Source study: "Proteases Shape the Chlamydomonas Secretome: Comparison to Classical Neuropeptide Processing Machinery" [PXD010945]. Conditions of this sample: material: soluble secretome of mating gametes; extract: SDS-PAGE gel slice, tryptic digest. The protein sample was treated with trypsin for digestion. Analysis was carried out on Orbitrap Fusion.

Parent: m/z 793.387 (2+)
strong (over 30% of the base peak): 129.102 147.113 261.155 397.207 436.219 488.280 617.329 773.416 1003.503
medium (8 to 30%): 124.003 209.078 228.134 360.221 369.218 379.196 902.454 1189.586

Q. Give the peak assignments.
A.
129.102 y1-H2O
147.113 y1
228.134 int. GAV
261.155 y2
360.221 y3
379.196 b4-H2O
397.207 b4
436.219 b5-H2O
488.280 y5
617.329 y6
773.416 y8
902.454 y9
1003.503 y10

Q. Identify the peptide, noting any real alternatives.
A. [-17.0265]-QLATGETEGVEGAVNK
Confidence: secure, 99%